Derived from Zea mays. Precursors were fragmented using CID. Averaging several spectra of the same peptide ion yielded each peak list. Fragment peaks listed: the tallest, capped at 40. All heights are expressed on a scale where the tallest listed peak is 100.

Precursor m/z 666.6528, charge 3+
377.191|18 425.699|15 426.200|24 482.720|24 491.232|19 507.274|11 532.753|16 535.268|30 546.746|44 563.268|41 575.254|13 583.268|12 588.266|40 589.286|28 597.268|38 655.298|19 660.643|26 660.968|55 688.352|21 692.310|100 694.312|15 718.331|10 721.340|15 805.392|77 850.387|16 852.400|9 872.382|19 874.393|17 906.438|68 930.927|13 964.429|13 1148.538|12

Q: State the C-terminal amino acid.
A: The residue is arginine (R).

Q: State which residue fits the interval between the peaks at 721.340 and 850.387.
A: Gap: 129.047 | Match: glutamate (E) | Residue mass: 129.043

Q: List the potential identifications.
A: {"HLFHWENQTIEWAMR": "99%"}

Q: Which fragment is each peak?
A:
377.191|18[y3+] 425.699|15[b6++] 426.200|24[n/a] 482.720|24[b7++] 491.232|19[n/a] 507.274|11[a4+] 532.753|16[n/a] 535.268|30[b4+] 546.746|44[b8++] 563.268|41[y4+] 575.254|13[n/a] 583.268|12[y13+++] 588.266|40[b9-H2O++] 589.286|28[n/a] 597.268|38[b9++] 655.298|19[n/a] 660.643|26[prec-H2O+++] 660.968|55[prec-NH3+++] 688.352|21[n/a] 692.310|100[y5+] 694.312|15[n/a] 718.331|10[b11++] 721.340|15[b5+] 805.392|77[y6+] 850.387|16[b6+] 852.400|9[n/a] 872.382|19[n/a] 874.393|17[y13++] 906.438|68[y7+] 930.927|13[y14++] 964.429|13[b7+] 1148.538|12[y9+]